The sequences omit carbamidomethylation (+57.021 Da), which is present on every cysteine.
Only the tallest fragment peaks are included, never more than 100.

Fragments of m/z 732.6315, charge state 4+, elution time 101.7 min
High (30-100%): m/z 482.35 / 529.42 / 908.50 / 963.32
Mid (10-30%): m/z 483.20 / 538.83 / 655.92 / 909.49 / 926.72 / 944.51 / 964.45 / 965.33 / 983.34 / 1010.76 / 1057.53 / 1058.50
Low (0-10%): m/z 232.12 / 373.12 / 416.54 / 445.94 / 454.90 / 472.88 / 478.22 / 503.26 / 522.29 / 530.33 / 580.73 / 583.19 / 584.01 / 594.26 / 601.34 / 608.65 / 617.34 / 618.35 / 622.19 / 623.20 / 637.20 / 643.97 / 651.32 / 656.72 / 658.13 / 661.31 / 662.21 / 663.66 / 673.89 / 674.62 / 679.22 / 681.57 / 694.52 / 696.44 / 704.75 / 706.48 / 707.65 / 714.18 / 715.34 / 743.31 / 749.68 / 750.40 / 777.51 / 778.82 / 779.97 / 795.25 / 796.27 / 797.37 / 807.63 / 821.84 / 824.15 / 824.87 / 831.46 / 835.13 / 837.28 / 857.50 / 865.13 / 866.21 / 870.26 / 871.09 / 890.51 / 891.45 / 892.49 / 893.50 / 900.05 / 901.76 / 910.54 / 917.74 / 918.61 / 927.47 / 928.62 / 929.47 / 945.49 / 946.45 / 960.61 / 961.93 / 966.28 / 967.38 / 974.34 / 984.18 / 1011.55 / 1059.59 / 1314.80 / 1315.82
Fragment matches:
  866.21 y7
  963.32 y8 +P
  482.35 y8 2+
  538.83 y9 2+ +I
  961.93 y17 2+
  1010.76 y18 2+ +P
  594.26 b7
  795.25 b9 +NS
  908.50 b10 +L
  1314.80 b14
  926.72 b19 2+
  983.34 b20 2+ +I
  890.51 b10-H2O
  891.45 b10-NH3
  796.27 b9 M+1
  892.49 b10-NH3 M+1
  909.49 b10 M+1
  964.45 y8 M+1
Plausible peptides:
1. LIAGPAANSLPPIVDPDPLIPCDLMDGR (confidence 99%)
Mods: only the fixed ones
Elemental formula: C129H211N33O40S2
Precursor error: +1.2 ppm
Intensity explained: 51%

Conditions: The digesting enzyme was trypsin. Fragment spectra were generated by CID and measured on LTQ Orbitrap Elite. The fragment scans are low resolution (about ±0.5 m/z).